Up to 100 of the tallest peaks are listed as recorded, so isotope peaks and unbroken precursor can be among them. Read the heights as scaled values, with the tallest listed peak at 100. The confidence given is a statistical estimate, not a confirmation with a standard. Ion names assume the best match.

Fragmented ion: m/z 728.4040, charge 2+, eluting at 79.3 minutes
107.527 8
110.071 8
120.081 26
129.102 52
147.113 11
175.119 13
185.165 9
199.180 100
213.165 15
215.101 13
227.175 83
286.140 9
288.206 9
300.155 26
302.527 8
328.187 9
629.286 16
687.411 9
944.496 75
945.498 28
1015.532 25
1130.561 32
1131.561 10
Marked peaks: 175.119 [y1], 199.180 [a2], 215.101 [internal VD], 227.175 [b2], 286.140 [internal VDA], 288.206 [y2], 328.187 [internal LVD], 687.411 [y7], 944.496 [y9], 945.498 [y9 isotope], 1015.532 [y10], 1130.561 [y11], 1131.561 [y11 isotope]
Peptide call: ILVDAPC[Carbamidomethyl]TGLGALR (prob. 0.70); alternatively ILVDAPC[Carbamidomethyl]TGIGALR (prob. 0.30)
Precursor neutral mass: 1454.793 Da

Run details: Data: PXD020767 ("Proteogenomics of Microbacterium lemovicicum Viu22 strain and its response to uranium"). Species: Microbacterium sp. LEw-1055. Sample conditions: strain: Viu22. The sample was digested using trypsin. The mass spectrometer used for acquisition was Q Exactive HF.